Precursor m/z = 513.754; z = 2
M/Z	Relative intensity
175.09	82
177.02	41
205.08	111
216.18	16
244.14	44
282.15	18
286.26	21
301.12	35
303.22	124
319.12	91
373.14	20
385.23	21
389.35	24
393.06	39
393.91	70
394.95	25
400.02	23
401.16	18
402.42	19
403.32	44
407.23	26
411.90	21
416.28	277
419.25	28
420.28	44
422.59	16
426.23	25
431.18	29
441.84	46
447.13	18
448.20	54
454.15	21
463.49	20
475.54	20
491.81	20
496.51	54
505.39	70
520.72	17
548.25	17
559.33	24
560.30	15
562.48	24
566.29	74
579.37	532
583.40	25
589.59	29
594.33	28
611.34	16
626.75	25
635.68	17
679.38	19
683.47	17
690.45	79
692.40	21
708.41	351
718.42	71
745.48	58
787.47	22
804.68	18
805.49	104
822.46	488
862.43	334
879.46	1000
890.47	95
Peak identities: y1 +R (175.09), y2 +Q (303.22), y3 +I (416.28), y4 +Y (579.37), y5 +E (708.41), y6 +N (822.46), y7 +G (879.46), b2 +FG (205.08), b3 +N (319.12), b4 +E (448.20), y2-NH3 (286.26), y5-H2O (690.45), y6-NH3 (805.49), y7-NH3 (862.43), b3-H2O (301.12), b4-NH3 (431.18), b5-NH3 (594.33)
Interpretation: FGNEYIQR - 99%
Cleavages seen: 7 of 7
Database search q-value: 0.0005
Measured neutral mass: 1025.493 Da
Residues the ladder does not order: none

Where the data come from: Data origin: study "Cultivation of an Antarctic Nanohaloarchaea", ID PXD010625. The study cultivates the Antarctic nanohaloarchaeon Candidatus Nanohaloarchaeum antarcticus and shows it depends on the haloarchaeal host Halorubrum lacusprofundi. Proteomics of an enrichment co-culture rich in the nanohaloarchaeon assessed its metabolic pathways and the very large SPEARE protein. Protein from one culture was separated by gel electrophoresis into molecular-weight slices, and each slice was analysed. Recorded for this sample: run type: fraction series; organism: Candidatus Nanohaloarchaeum antarcticus with Halorubrum lacusprofundi (enrichment co-culture); material: cells (whole cell protein extract); extract: SDS-PAGE gel slice, in-gel trypsin digest; fraction: gel slice 175-315 kDa. Digestion: trypsin. The peptides were measured on Orbitrap Fusion Lumos. Fragment masses are of low resolution, good to about 0.5 m/z.